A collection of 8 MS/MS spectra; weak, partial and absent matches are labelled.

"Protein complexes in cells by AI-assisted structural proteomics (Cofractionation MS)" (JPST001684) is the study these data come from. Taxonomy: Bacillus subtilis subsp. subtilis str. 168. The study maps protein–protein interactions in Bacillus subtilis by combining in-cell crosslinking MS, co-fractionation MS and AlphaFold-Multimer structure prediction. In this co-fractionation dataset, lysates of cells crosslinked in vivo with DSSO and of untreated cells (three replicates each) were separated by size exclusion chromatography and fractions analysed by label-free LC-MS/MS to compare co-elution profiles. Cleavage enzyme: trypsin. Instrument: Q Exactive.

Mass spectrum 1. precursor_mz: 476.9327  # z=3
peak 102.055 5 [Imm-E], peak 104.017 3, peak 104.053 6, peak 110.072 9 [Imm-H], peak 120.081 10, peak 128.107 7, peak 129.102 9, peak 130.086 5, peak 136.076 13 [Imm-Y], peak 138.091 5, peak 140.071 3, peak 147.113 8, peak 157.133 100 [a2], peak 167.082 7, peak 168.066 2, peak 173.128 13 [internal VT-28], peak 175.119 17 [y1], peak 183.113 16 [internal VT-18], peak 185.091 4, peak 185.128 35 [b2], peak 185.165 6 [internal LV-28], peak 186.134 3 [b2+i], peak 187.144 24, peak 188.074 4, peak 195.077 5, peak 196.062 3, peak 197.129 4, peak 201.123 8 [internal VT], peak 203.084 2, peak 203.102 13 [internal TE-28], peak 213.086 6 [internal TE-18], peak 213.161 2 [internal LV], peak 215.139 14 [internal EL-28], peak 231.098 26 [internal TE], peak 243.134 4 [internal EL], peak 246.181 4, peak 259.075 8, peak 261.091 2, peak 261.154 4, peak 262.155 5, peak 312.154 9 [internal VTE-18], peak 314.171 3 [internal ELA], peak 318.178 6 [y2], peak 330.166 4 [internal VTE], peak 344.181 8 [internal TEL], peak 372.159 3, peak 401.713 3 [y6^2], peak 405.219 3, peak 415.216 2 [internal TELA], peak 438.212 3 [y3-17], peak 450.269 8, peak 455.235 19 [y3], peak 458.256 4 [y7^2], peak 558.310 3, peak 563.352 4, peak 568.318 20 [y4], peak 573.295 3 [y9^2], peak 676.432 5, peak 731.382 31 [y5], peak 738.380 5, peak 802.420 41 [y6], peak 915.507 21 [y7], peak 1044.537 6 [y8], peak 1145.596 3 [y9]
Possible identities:
* ALVTELAYLHE(me)R [strong, 90%]
Protein: Adenylosuccinate synthetase (purA, P29726)
Measured neutral mass: 1427.776 Da

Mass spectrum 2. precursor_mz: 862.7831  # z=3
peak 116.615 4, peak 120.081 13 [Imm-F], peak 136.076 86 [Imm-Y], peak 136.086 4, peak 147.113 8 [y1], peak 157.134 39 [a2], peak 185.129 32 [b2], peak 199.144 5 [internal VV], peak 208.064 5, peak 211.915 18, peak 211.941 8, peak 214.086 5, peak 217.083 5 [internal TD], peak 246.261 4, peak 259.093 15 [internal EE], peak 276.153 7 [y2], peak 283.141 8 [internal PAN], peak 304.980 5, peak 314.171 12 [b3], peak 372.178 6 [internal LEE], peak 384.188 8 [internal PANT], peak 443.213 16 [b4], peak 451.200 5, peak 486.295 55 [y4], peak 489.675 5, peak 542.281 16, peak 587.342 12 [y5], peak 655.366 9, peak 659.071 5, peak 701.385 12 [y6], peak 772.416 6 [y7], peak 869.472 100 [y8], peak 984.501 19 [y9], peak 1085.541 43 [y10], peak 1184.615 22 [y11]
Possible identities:
* ALEEIIYFASYVVTDPANTPLEK as its M+3 isotope [very strong, 99%]
Protein: DNA-directed RNA polymerase subunit beta (rpoC, A0AC62A452)
Measured neutral mass: 2585.327 Da (M+3 peak)

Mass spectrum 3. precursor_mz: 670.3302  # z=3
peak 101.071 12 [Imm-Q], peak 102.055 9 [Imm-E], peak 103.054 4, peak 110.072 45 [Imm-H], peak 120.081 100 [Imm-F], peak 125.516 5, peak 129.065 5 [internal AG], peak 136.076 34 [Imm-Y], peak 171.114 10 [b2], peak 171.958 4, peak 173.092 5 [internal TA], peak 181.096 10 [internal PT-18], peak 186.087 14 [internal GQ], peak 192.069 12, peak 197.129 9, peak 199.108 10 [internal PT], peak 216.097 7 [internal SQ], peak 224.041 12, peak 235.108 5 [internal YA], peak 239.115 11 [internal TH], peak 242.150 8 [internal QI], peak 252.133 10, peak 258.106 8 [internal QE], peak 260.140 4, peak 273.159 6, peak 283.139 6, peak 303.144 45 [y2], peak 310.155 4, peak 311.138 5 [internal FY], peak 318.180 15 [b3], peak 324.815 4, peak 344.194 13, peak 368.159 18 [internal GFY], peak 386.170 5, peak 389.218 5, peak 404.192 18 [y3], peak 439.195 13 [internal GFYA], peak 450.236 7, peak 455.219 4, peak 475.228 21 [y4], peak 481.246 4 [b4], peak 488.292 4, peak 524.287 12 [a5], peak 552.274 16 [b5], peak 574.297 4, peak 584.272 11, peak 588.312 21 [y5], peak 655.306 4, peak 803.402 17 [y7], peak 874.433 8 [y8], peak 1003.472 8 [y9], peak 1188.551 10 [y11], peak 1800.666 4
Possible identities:
* LGFYAPTAGQEASQIATHF [very strong, 99%]
Protein: Pyruvate dehydrogenase E1 component subunit alpha (pdhA, P21881)
Measured neutral mass: 2007.969 Da

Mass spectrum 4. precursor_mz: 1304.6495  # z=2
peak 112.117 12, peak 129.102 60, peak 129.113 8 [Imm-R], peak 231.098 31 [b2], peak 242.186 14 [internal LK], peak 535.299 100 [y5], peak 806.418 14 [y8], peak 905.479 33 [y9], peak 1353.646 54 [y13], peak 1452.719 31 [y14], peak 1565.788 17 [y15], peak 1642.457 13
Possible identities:
* TELKNDENVLVFGEDVGVN(deam)GGVFR [strong, 90%]
Protein: Pyruvate dehydrogenase E1 component subunit beta (pdhB, P21882)
Measured neutral mass: 2607.284 Da

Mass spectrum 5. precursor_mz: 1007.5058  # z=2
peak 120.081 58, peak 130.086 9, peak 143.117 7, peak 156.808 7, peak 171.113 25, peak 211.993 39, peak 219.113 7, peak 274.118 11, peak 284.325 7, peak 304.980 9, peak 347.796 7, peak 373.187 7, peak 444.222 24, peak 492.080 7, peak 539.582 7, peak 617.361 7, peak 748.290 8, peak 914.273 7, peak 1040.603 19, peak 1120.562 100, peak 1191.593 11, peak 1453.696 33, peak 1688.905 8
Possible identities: none found
Measured neutral mass: 2012.997 Da

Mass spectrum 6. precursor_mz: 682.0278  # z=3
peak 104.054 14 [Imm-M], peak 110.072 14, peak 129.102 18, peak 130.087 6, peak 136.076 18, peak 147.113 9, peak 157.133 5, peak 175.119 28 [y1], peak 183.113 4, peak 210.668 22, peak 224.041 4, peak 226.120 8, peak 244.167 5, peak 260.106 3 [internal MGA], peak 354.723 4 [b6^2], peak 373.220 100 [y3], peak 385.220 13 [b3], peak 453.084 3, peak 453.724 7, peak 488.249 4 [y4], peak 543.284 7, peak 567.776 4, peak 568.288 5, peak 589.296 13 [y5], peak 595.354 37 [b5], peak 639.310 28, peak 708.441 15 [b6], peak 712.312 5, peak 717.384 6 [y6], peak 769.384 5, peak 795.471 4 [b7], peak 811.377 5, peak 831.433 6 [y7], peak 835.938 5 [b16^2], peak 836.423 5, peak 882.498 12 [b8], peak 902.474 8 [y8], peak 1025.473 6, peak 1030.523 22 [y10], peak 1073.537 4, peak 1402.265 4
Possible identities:
* RDIPLISSMGAANKTDPTR as its M+1 isotope [very strong, 99%]
Protein: tRNA threonylcarbamoyladenosine dehydratase (tcdA, O32037)
Measured neutral mass: 2043.062 Da (M+1 peak)

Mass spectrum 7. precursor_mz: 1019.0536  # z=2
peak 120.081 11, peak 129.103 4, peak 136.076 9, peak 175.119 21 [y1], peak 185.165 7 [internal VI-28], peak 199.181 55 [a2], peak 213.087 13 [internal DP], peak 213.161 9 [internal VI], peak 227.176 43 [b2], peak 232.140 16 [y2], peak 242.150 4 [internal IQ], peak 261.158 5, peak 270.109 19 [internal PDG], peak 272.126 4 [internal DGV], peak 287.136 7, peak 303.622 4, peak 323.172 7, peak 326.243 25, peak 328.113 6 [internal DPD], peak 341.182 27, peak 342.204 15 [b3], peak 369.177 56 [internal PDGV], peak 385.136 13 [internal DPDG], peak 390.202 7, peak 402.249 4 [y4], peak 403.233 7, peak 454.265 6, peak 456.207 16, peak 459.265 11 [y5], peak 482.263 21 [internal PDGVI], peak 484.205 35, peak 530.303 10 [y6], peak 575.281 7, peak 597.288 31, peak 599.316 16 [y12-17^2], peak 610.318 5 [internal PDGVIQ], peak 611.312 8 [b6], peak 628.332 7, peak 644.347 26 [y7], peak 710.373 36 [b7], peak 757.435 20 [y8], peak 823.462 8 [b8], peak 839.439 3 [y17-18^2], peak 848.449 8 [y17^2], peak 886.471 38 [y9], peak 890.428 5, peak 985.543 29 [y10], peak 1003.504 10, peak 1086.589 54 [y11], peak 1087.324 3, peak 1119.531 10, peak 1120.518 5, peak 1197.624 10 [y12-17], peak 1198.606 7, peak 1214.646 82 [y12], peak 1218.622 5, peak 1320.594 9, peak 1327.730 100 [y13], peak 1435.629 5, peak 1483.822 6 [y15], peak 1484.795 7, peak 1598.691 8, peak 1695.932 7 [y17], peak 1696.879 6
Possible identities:
* IIDPDGVIQTVEINAGGIGR [very strong, 99%]
Protein: Alkyl hydroperoxide reductase C (ahpC, P80239)
Measured neutral mass: 2036.093 Da

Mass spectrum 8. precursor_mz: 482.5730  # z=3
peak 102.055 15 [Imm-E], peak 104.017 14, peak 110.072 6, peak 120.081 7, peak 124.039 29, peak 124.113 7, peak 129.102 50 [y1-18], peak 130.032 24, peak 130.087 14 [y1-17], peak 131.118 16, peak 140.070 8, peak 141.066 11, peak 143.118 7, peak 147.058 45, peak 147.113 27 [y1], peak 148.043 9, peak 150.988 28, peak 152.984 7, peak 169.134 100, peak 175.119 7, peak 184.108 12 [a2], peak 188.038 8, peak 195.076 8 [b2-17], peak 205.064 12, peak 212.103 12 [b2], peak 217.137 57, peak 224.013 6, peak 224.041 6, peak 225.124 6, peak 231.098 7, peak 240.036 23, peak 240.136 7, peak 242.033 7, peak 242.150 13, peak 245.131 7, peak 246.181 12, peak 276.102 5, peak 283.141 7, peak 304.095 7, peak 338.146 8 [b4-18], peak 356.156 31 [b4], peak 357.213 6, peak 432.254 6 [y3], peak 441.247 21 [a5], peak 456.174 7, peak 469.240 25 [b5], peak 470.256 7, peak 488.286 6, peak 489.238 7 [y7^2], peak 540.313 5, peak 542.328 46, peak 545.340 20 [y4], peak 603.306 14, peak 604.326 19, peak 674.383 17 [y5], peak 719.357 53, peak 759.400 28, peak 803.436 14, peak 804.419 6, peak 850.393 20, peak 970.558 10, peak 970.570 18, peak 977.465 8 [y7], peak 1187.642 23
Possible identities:
* QT[-18.0106]SGIC[+71.0371]EELREK [very weak, 35%]
* another sequence or form [moderate, 65%]
Measured neutral mass: 1444.697 Da